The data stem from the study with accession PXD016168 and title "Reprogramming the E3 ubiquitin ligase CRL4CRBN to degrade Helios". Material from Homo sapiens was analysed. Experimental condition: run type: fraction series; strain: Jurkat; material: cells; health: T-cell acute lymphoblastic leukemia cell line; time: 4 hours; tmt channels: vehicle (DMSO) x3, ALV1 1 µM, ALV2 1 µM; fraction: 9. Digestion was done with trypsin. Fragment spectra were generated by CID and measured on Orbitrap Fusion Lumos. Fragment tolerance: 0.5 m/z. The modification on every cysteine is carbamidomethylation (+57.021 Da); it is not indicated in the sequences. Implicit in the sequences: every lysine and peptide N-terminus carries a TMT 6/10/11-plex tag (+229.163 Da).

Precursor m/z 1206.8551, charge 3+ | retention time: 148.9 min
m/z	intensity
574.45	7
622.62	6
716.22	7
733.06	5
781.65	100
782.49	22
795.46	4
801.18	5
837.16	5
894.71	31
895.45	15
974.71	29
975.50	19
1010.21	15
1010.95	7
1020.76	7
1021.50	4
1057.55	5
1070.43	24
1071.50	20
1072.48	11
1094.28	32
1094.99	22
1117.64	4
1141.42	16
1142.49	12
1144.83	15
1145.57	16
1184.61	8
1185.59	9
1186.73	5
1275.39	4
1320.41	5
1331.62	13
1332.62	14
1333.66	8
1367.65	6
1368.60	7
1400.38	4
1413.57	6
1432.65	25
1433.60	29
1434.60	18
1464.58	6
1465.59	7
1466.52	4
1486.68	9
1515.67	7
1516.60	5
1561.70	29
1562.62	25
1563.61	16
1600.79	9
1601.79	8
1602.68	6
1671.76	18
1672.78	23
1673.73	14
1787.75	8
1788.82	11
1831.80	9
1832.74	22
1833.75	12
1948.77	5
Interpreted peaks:
1070.43 → y(9)+
1141.42 → y(10)+ +A
1367.65 → y(12)+ +PE
1464.58 → y(13)+ +P
733.06 → y(13)++
1561.70 → y(14)+ +P
781.65 → y(14)++
1787.75 → y(16)+ +PE
894.71 → y(16)++
974.71 → y(17)++ +C
1010.21 → y(18)++ +A
1094.28 → y(20)++ +PA
1144.83 → y(21)++ +T
795.46 → b(4)+
1184.61 → b(7)+ +M[+15.9949]EL
1331.62 → b(8)+ +M[+15.9949]
1432.65 → b(9)+ +T
1600.79 → b(11)+ +PA
1671.76 → b(12)+ +A
1831.80 → b(13)+ +C
1117.64 → b(17)-H2O++
1142.49 → y(10)+ isotope
1368.60 → y(12)+ isotope
1562.62 → y(14)+ isotope
1601.79 → b(11)+ isotope
1788.82 → y(16)+ isotope
Potential peptides:
* CEYLM[+15.9949]ELM[+15.9949]TPAACPEPPPEAPTEDDHDEL (fairly confident, 90%)
Molecular formula: C150[13C]4H233N34[15N]O57S4
Error: +1.0 ppm
Backbone bonds with an ion: 12 of 28
Source protein: Glucosidase 2 subunit beta (PRKCSH, P14314)
Location: 500-528
Protein's organism: Homo sapiens
Measured neutral mass: 3617.543 Da
Order not fixed by the main ion series: C1-L4, M5-L7, P10-A11, P14-E15, P18-E19, P21-L29